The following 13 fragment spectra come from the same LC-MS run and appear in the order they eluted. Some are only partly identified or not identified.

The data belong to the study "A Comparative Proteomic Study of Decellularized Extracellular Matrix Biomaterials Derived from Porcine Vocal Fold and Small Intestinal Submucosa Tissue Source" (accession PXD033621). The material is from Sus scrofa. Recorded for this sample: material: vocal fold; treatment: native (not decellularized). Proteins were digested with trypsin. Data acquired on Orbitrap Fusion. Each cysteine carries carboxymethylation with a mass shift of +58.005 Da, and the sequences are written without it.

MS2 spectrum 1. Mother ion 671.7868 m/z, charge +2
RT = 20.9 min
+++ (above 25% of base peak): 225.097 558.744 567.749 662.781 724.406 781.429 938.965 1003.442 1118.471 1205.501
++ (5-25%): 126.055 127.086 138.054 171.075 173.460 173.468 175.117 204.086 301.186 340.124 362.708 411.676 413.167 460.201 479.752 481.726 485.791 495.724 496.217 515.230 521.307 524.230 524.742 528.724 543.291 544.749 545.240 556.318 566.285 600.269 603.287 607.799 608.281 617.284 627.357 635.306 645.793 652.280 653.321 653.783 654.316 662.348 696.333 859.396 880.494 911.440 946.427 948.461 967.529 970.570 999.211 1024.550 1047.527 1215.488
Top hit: HSDGSYSTFGER (confidence 99%)
Precursor mass error: +0.4 ppm
Matched intensity: 32%
Backbone bonds with an ion: 7 of 11
Residues the ladder does not order: S7-E11
Fragment ions: 175.117 (y1) | 225.097 (b2) | 340.124 (b3) | 662.781 (p-H2O 2+) | 696.333 (y6) | 859.396 (y7) | 946.427 (y8) | 1003.442 (y9) | 1118.471 (y10) | 1205.501 (y11)

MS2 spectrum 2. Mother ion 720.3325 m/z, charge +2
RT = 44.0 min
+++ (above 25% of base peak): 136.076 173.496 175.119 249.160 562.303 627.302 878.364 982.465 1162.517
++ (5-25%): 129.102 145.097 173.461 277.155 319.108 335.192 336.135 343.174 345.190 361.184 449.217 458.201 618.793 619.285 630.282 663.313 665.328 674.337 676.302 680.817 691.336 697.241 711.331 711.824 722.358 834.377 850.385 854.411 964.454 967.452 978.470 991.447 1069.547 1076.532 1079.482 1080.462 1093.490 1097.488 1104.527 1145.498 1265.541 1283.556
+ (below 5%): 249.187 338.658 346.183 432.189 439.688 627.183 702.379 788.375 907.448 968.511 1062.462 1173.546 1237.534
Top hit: ADRDQYELLCR (confidence 99%)
Precursor mass error: -0.4 ppm
Matched intensity: 55%
Backbone bonds with an ion: 9 of 10
Residues the ladder does not order: A1-D2
Fragment ions: 136.076 (immonium Y) | 175.119 (y1) | 319.108 (y2-NH3) | 336.135 (y2) | 343.174 (b3) | 432.189 (y3-NH3) | 439.688 (b7 2+) | 449.217 (y3) | 458.201 (b4) | 562.303 (y4) | 618.793 (y9-NH3 2+) | 627.302 (y9 2+) | 676.302 (y10-NH3 2+) | 691.336 (y5) | 711.331 (p-H2O 2+) | 711.824 (p-NH3 2+) | 854.411 (y6) | 878.364 (b7) | 964.454 (y7-H2O) | 982.465 (y7) | 991.447 (b8) | 1076.532 (a9) | 1079.482 (y8-H2O) | 1080.462 (y8-NH3) | 1097.488 (y8) | 1104.527 (b9) | 1265.541 (b10)

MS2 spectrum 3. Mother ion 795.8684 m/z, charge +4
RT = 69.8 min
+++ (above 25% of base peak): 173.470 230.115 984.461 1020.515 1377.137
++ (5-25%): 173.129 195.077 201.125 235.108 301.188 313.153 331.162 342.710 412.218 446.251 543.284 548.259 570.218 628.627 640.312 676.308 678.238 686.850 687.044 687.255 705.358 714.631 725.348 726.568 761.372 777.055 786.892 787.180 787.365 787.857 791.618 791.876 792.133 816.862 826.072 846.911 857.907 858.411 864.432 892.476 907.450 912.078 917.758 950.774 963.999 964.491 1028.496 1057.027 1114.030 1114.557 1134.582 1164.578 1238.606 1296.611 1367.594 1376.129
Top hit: TQTVCDFTNGELVQHQEWDGKESTITR (confidence 90%)
Precursor mass error: -0.7 ppm
Matched intensity: 33%
Backbone bonds with an ion: 12 of 26
Residues the ladder does not order: T1-Q2, C5-F7, Q14-H15, Q16-D19, G20-R27
Fragment ions: 230.115 (b2) | 313.153 (b3-H2O) | 331.162 (b3) | 412.218 (b4-H2O) | 446.251 (y8 2+) | 725.348 (y12 2+) | 791.618 (p-NH3 4+) | 791.876 (p-NH3 4+ isotope) | 792.133 (p-NH3 4+ 2nd isotope) | 857.907 (y14 2+) | 907.450 (y15 2+) | 917.758 (y23 3+) | 950.774 (y24 3+) | 963.999 (y16 2+) | 984.461 (y25 3+) | 1028.496 (y17 2+) | 1057.027 (y18 2+) | 1114.030 (y19 2+) | 1164.578 (y20 2+) | 1367.594 (b12) | 1376.129 (y23 2+)

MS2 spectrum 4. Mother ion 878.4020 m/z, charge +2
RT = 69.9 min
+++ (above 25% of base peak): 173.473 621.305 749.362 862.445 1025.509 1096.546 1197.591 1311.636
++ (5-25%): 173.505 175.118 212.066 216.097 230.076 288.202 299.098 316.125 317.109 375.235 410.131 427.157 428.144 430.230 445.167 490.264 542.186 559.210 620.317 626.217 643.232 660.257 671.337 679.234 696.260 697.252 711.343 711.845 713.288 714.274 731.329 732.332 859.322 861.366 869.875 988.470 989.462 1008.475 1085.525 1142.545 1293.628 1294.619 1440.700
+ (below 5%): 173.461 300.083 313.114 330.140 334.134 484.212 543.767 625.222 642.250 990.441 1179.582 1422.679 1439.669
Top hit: DNSENTAYLQMNSLR (confidence 90%)
Precursor mass error: +0.0 ppm
Matched intensity: 18%
Backbone bonds with an ion: 6 of 14
Residues the ladder does not order: D1-N2, E4-Q10, M11-N12
Fragment ions: 175.118 (y1) | 212.066 (b2-H2O) | 230.076 (b2) | 288.202 (y2) | 299.098 (b3-H2O) | 300.083 (b3-NH3) | 317.109 (b3) | 375.235 (y3) | 428.144 (b4-H2O) | 445.167 (internal NSEN) | 542.186 (b5-H2O) | 620.317 (y5) | 643.232 (b6-H2O) | 711.343 (y12-H2O 2+) | 711.845 (y12-H2O 2+ isotope) | 714.274 (b7-H2O) | 1179.582 (y10-NH3) | 1293.628 (y11-NH3)

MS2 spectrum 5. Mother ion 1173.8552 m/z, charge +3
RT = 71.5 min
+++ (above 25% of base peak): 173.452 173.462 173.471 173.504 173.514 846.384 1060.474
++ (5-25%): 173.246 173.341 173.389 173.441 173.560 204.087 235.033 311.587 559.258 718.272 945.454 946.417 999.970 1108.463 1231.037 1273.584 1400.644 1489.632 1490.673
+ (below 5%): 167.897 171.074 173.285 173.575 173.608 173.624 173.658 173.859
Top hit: AVSDWIDEQEKVNSDNAESENVDVPQEDETK (confidence 60%); or other (confidence 40%)
Fragment ions: 559.258 (b5) | 846.384 (y7) | 945.454 (y8) | 1060.474 (y9) | 1273.584 (y11) | 1400.644 (b12)

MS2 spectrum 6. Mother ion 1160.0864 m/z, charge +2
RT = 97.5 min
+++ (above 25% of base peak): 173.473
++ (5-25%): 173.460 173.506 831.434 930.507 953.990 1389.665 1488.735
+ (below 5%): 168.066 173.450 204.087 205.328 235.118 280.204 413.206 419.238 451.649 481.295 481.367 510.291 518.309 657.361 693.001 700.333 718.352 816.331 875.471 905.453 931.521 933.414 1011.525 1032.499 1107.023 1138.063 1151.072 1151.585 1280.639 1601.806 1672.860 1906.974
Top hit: TPVDPHAIVPSNTDFAFSLYK (confidence 90%)
Precursor mass error: -0.0 ppm
Matched intensity: 38%
Backbone bonds with an ion: 8 of 20
Residues the ladder does not order: T1-D4, P5-H6, P10-D14, F15-A16, S18-K21
Fragment ions: 413.206 (b4) | 419.238 (internal PHAI) | 510.291 (y4) | 518.309 (internal PHAIV) | 657.361 (y5) | 700.333 (b7-H2O) | 718.352 (b7) | 831.434 (b8) | 875.471 (y7) | 905.453 (b17 2+) | 930.507 (b9) | 953.990 (y17 2+) | 1151.072 (p-H2O 2+) | 1151.585 (p-NH3 2+) | 1389.665 (y12) | 1488.735 (y13) | 1601.806 (y14) | 1672.860 (y15) | 1906.974 (y17)

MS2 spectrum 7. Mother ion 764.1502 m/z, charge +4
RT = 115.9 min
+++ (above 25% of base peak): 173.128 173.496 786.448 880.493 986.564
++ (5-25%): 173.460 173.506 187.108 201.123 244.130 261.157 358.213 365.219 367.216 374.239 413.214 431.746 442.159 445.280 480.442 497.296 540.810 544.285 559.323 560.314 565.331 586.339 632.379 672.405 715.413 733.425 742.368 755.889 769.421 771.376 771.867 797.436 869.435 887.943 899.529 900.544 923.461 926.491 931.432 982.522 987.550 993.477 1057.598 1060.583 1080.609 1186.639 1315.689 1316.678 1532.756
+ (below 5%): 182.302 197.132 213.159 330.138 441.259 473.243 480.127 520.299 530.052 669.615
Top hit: TVPPAVPGITFLSGGQSEEEASINLNAINK (confidence 90%)
Precursor mass error: -0.0 ppm
Matched intensity: 37%
Backbone bonds with an ion: 14 of 29
Residues the ladder does not order: T1-V2, P3-V6, P7-F11, L12-E18, N29-K30
Fragment ions: 173.128 (a2) | 201.123 (b2) | 244.130 (y2-NH3) | 261.157 (y2) | 365.219 (internal VPPA) | 374.239 (y3) | 413.214 (internal NLNA) | 445.280 (y4) | 520.299 (y10-H2O 2+) | 559.323 (y5) | 565.331 (b6) | 672.405 (y6) | 769.421 (y7-NH3) | 786.448 (y7) | 899.529 (y8) | 986.564 (y9) | 1057.598 (y10) | 1080.609 (b11) | 1186.639 (y11) | 1315.689 (y12)

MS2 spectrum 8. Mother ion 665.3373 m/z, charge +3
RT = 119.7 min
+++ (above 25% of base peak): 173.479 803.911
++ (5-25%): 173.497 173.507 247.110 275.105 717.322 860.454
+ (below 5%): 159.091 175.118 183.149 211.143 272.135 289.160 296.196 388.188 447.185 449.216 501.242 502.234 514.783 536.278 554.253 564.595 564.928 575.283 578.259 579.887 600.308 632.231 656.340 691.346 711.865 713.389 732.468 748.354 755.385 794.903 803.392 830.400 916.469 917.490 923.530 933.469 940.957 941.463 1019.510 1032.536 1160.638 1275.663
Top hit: LCLPSFDKVELLECIR (confidence 99%)
Precursor mass error: +0.0 ppm
Matched intensity: 36%
Backbone bonds with an ion: 13 of 15
Residues the ladder does not order: E10-L11, C14-I15
Fragment ions: 175.118 (y1) | 247.110 (a2) | 275.105 (b2) | 388.188 (b3) | 447.185 (internal PSFD) | 449.216 (y3) | 536.278 (y13 3+) | 575.283 (internal PSFDK) | 578.259 (y4) | 691.346 (y5) | 711.865 (y11 2+) | 755.385 (y12 2+) | 794.903 (y13-H2O 2+) | 803.911 (y13 2+) | 860.454 (y14 2+) | 933.469 (y7) | 940.957 (y15 2+) | 941.463 (y15 2+ isotope) | 1032.536 (y8) | 1160.638 (y9) | 1275.663 (y10)

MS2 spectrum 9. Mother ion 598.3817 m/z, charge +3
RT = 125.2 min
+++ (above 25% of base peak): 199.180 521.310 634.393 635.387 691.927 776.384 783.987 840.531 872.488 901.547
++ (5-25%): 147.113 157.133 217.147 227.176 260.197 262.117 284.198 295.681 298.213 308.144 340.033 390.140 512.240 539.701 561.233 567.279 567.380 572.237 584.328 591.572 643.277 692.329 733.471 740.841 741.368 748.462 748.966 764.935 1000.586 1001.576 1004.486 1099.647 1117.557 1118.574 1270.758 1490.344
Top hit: ILALLGLVKPEVWTLK (confidence 99%)
Precursor mass error: +0.4 ppm
Matched intensity: 51%
Backbone bonds with an ion: 10 of 15
Residues the ladder does not order: G6-L7, P10-T14
Fragment ions: 147.113 (y1) | 199.180 (a2) | 227.176 (b2) | 260.197 (y2) | 284.198 (internal LLG) | 298.213 (b3) | 635.387 (y11 2+) | 691.927 (y12 2+) | 748.462 (y13 2+) | 783.987 (y14 2+) | 840.531 (y15 2+) | 872.488 (y7) | 1000.586 (y8) | 1099.647 (y9)

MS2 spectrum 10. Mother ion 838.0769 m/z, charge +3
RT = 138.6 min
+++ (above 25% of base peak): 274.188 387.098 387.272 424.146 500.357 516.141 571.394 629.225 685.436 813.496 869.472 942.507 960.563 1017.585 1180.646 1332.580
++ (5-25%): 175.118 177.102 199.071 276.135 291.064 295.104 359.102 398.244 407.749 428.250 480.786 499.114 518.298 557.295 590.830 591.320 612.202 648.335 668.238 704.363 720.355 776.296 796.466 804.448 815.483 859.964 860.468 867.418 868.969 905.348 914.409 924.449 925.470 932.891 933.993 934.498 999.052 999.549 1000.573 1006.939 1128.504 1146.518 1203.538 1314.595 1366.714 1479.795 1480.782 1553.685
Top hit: [-17.0265]-QNCELFEKLGEYGFQNALIVR (confidence 99%)
Precursor mass error: -0.6 ppm
Matched intensity: 83%
Backbone bonds with an ion: 18 of 20
Residues the ladder does not order: Q1-C3
Fragment ions: 175.118 (y1) | 274.188 (y2) | 276.135 (internal FQ) | 291.064 (internal CE) | 359.102 (a3) | 387.098 (b3) | 387.272 (y3) | 428.250 (internal EKLG) | 480.786 (y8 2+) | 499.114 (b4-NH3) | 500.357 (y4) | 516.141 (b4) | 518.298 (internal LFEK) | 571.394 (y5) | 590.830 (y10 2+) | 612.202 (b5-NH3) | 629.225 (b5) | 685.436 (y6) | 776.296 (b6) | 796.466 (y7-NH3) | 804.448 (y14 2+) | 813.496 (y7) | 859.964 (y15-H2O 2+) | 860.468 (y15-H2O 2+ isotope) | 868.969 (y15 2+) | 869.472 (y15 2+ isotope) | 933.993 (y16-NH3 2+) | 934.498 (y16-NH3 2+ isotope) | 942.507 (y16 2+) | 960.563 (y8) | 999.052 (y17 2+) | 999.549 (y17 2+ isotope) | 1006.939 (b17 2+) | 1017.585 (y9) | 1128.504 (b9-H2O) | 1146.518 (b9) | 1180.646 (y10) | 1203.538 (b10) | 1332.580 (b11) | 1366.714 (y12) | 1479.795 (y13)

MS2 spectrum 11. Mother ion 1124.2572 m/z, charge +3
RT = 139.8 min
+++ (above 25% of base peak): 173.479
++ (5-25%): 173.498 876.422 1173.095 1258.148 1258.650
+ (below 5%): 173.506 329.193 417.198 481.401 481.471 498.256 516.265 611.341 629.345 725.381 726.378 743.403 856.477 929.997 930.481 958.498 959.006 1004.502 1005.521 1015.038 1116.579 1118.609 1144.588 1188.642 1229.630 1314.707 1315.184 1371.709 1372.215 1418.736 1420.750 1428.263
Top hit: SITDVINIGIGGSDLGPLMVTEALKPYSAEGPR (confidence 99%)
Precursor mass error: +0.2 ppm
Matched intensity: 40%
Backbone bonds with an ion: 16 of 32
Residues the ladder does not order: S1-D4, G12-D14, P17-V20, T21-E22, A23-L24, P26-E30, G31-R33
Fragment ions: 329.193 (y3) | 417.198 (b4) | 498.256 (b5-H2O) | 516.265 (b5) | 611.341 (b6-H2O) | 629.345 (b6) | 725.381 (b7-H2O) | 726.378 (b7-NH3) | 743.403 (b7) | 856.477 (b8) | 876.422 (y8) | 929.997 (y17 2+) | 958.498 (y18 2+) | 959.006 (y18 2+ isotope) | 1004.502 (y9) | 1015.038 (y19 2+) | 1144.588 (y22 2+) | 1173.095 (y23 2+) | 1188.642 (y11) | 1229.630 (y24 2+) | 1258.148 (y25 2+) | 1258.650 (y25 2+ isotope) | 1314.707 (y26 2+) | 1371.709 (y27 2+) | 1372.215 (y27 2+ isotope) | 1418.736 (y13) | 1428.263 (y28 2+)

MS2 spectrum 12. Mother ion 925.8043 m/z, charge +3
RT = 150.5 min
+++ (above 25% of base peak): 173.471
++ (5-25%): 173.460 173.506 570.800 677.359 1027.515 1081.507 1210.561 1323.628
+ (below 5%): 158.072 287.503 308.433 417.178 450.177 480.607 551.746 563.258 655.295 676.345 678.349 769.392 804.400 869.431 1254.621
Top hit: VPSGGQELTSALNVVLENYQLLCNR (confidence 90%)
Precursor mass error: +0.1 ppm
Matched intensity: 24%
Backbone bonds with an ion: 11 of 24
Residues the ladder does not order: V1-E7, L8-T9, S10-A11, L12-N13, N18-Y19, C23-R25
Fragment ions: 450.177 (y3) | 563.258 (y4) | 655.295 (b7) | 676.345 (y5) | 804.400 (y6) | 869.431 (b9) | 1027.515 (b11) | 1081.507 (y8) | 1210.561 (y9) | 1254.621 (b13) | 1323.628 (y10)

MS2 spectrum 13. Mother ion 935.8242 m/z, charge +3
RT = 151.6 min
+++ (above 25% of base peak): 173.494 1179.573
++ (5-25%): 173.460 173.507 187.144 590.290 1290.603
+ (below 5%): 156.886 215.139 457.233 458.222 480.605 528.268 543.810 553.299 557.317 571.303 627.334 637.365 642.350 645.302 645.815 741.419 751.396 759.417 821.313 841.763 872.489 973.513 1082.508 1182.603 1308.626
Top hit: TISSSLAVVDLIDAIQPGCINYDLVK (confidence 90%)
Precursor mass error: -0.4 ppm
Matched intensity: 39%
Backbone bonds with an ion: 7 of 25
Residues the ladder does not order: T1-I2, S3-V8, V9-D10, L11-Q16, G18-I20, Y22-K26
Fragment ions: 187.144 (a2) | 215.139 (b2) | 458.222 (b5-H2O) | 571.303 (b6-H2O) | 590.290 (y10 2+) | 637.365 (y5) | 642.350 (b7-H2O) | 645.302 (y11-H2O 2+) | 645.815 (y11-NH3 2+) | 741.419 (b8-H2O) | 751.396 (y6) | 759.417 (b8) | 973.513 (b10) | 1082.508 (y9) | 1179.573 (y10) | 1290.603 (y11-NH3)